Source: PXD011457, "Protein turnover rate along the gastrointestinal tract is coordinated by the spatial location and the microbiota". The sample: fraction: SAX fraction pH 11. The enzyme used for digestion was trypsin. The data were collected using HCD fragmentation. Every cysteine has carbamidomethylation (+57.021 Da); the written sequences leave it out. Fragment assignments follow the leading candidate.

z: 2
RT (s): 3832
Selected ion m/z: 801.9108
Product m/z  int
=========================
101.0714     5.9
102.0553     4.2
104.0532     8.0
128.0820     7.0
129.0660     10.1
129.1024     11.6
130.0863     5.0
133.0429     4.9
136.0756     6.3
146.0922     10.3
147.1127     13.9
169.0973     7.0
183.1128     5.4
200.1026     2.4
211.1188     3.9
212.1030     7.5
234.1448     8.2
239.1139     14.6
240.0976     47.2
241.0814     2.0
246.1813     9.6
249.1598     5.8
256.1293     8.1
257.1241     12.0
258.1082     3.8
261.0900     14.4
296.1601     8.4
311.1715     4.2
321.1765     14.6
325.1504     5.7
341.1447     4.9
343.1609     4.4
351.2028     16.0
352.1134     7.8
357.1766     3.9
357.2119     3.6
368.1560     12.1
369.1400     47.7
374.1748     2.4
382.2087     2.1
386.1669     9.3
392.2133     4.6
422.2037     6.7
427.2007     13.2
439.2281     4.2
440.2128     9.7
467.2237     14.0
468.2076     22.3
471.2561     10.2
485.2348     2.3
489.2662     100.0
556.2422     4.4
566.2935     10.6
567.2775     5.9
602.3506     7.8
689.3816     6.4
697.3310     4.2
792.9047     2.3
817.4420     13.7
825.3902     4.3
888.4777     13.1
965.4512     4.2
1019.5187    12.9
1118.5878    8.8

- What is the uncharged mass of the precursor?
  First m/z − 1.00728, then × 2: 1601.807 Da.

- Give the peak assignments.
  m/z 489.2662: y5+
m/z 369.1400: b3-NH3+
m/z 240.0976: b2-NH3+
m/z 468.2076: b4-NH3+
m/z 239.1139: b2-H2O+
m/z 321.1765: y3+
m/z 467.2237: b4-H2O+
m/z 147.1127: y1+
m/z 817.4420: y9+
m/z 888.4777: y10+
m/z 1019.5187: y11+
m/z 368.1560: b3-H2O+
m/z 257.1241: b2+
m/z 129.1024: y1-H2O+
m/z 566.2935: b5-H2O+
m/z 471.2561: y5-H2O+
m/z 129.0660: internal-AG
m/z 386.1669: b3+
m/z 1118.5878: y12+
m/z 234.1448: y2+
m/z 256.1293: internal-PAS
m/z 104.0532: M immonium
m/z 602.3506: y6+
m/z 169.0973: internal-PA
m/z 689.3816: y7+
m/z 567.2775: b5-NH3+
m/z 101.0714: a1+
m/z 130.0863: y1-NH3+
m/z 392.2133: y4+
m/z 343.1609: internal-PASS
m/z 825.3902: b8-H2O+
m/z 102.0553: E immonium
m/z 697.3310: b6-H2O+
m/z 357.1766: internal-QEV
m/z 258.1082: internal-QE
m/z 200.1026: internal-AGA
m/z 485.2348: b4+
m/z 792.9047: precursor-H2O++

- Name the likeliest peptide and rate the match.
  QQEVVMAGASLPASSK
Estimated probability: 0.99

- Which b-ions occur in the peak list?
  b2, b3 and b4.

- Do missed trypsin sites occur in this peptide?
  None present.

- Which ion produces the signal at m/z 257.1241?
  m/z 257.1241 corresponds to b2+, i.e. the first 2 residues (QQ), charge 1+.